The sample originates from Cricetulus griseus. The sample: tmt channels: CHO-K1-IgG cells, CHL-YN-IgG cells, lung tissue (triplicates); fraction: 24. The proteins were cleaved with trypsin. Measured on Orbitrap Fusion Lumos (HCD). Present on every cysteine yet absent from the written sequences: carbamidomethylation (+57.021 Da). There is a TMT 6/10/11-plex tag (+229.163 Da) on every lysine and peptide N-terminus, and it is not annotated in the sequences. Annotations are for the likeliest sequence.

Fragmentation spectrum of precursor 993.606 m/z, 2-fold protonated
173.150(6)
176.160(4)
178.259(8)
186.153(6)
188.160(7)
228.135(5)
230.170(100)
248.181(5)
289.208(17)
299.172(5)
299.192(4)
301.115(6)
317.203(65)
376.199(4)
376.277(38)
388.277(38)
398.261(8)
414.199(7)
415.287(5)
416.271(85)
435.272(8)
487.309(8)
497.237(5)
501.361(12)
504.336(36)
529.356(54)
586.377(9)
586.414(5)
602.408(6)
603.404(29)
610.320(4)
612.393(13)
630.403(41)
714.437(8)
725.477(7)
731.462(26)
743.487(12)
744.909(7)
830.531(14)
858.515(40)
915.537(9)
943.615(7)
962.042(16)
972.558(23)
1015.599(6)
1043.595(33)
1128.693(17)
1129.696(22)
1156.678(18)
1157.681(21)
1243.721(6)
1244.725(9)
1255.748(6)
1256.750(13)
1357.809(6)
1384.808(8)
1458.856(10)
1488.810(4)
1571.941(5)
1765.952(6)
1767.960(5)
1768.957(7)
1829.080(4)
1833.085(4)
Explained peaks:
* 376.277 = y1+
* 504.336 = y2+
* 603.404 = y3+
* 731.462 = y4+
* 830.531 = y5+
* 943.615 = y6+
* 1128.693 = y9+
* 1243.721 = y10+
* 317.203 = b1+
* 416.271 = b2+
* 529.356 = b3+
* 630.403 = b4+
* 743.487 = b5+
* 858.515 = b6+
* 915.537 = b7+
* 972.558 = b8+
* 1043.595 = b9+
* 1156.678 = b10+
* 1255.748 = b11+
* 487.309 = y2-NH3+
* 586.377 = y3-NH3+
* 714.437 = y4-NH3+
* 398.261 = b2-H2O+
* 612.393 = b4-H2O+
* 725.477 = b5-H2O+
* 289.208 = a1+
* 388.277 = a2+
* 501.361 = a3+
* 602.408 = a4+
* 1015.599 = a9+
* 228.135 = VQ internal
* 299.172 = GGAL internal
* 301.115 = DGGA internal
* 230.170 = intact tag
* 1129.696 = y9+ iso1
* 1157.681 = b10+ iso1
* 1244.725 = y10+ iso1
Candidate: SVITLDGGALVQVQK (99%)
Mods: only the fixed ones
Calculated mass: 1985.1927 Da
Matched intensity: 83%
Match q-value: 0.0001
Protein match: Fatty acid binding protein 4, adipocyte (Fabp4, G3I4E8)
Residues: 83-97
Organism: Cricetulus griseus
Order not fixed by the main ion series: none